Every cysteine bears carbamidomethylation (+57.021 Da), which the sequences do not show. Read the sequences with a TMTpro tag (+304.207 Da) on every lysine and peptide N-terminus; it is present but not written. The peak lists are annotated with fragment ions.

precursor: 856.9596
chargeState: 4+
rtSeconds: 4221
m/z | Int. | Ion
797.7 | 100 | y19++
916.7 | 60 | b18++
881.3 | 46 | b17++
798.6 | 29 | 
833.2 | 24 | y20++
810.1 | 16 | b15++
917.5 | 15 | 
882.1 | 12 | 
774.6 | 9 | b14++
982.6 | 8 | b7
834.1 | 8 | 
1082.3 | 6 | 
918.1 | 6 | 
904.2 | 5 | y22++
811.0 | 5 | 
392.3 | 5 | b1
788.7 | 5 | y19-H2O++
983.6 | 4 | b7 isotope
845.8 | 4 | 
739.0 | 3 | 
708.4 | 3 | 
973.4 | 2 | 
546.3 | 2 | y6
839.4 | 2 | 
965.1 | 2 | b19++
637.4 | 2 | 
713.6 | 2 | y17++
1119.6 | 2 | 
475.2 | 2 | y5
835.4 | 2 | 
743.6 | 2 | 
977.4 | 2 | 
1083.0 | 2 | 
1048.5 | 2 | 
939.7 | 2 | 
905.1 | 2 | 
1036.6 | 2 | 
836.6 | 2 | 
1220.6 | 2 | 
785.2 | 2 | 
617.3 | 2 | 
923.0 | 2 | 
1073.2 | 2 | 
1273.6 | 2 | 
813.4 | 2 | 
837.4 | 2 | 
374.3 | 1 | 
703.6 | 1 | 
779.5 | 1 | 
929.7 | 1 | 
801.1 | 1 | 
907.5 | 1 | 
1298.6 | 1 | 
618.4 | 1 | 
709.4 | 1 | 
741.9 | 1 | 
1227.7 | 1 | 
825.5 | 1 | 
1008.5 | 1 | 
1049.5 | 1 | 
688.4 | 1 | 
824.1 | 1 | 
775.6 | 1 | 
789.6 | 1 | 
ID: SPPGPLEPSPAAAAAAAAPAPTPAASAAAAAATAGAR
Probability: 90%
Alternative assignments: n/a
Mods: only the fixed ones; Molecular formula: C143[13C]7H243N41[15N]2O48; Precursor mass error: +0.6 ppm; Matched intensity: 65%; Bonds covered: 10 of 36; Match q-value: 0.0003; Protein: Guanylate cyclase soluble subunit alpha-2 (GUCY1A2, P33402); Organism: Homo sapiens; Neutral mass: 3423.809 Da; Order not shown by the fragments: P2-E7, P8-A14, P21-A31, T33-R37

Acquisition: Sampled organism(s): Homo sapiens. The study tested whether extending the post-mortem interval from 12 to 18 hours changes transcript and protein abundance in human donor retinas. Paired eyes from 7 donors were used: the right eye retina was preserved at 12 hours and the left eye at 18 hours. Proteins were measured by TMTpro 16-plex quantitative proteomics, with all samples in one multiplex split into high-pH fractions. Protease: trypsin. Note that the data were acquired on Orbitrap Eclipse with CID fragmentation. Fragment m/z values are accurate only to about 0.5.